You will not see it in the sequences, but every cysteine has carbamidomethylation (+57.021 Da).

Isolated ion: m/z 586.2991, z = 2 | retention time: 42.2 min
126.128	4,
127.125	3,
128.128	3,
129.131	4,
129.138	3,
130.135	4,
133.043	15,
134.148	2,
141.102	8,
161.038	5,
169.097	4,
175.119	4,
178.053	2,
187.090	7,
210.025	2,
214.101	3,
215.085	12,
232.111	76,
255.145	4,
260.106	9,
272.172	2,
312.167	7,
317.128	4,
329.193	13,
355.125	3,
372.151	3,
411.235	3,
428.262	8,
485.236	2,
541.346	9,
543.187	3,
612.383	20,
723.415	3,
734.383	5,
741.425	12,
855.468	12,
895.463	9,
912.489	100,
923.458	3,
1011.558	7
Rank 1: CVGNEALVGPR 99%
Modified residues: only the fixed ones
Explained intensity: 80%
Cleavages seen: 10 of 10
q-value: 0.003
Neutral mass: 1170.584 Da
Stretches of unproven order: none
Peak identities:
126.128	4 "n/a",
127.125	3 "n/a",
128.128	3 "n/a",
129.131	4 "n/a",
129.138	3 "n/a",
130.135	4 "n/a",
133.043	15 "a1",
134.148	2 "n/a",
141.102	8 "n/a",
161.038	5 "n/a",
169.097	4 "n/a",
175.119	4 "y1",
178.053	2 "n/a",
187.090	7 "n/a",
210.025	2 "n/a",
214.101	3 "n/a",
215.085	12 "n/a",
232.111	76 "a2",
255.145	4 "y2-NH3",
260.106	9 "b2",
272.172	2 "y2",
312.167	7 "y3-NH3",
317.128	4 "b3",
329.193	13 "y3",
355.125	3 "n/a",
372.151	3 "GNEA internal",
411.235	3 "y4-NH3",
428.262	8 "y4",
485.236	2 "n/a",
541.346	9 "y5",
543.187	3 "b5-NH3",
612.383	20 "y6",
723.415	3 "y7-H2O",
734.383	5 "n/a",
741.425	12 "y7",
855.468	12 "y8",
895.463	9 "y9-NH3",
912.489	100 "y9",
923.458	3 "n/a",
1011.558	7 "y10"

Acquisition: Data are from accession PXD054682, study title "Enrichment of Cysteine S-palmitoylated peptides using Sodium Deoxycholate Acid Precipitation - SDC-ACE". Organisms in this study: Acyrthosiphon pisum and Mus musculus. Conditions of this sample: material: tissue membrane protein fraction (pooled TMT mix of six tissues); tmt channels: kidney, heart, brain, liver, brown adipose tissue, white adipose tissue (2 replicates each), tissue mixture; extract: SDC-ACE enriched de-palmitoylated peptides; method: TMTpro labelling, high pH RP fractionation, Orbitrap Exploris 480, HCD; fraction: high pH fraction 02. Proteins were proteolysed with trypsin. Tandem mass spectra were obtained by HCD.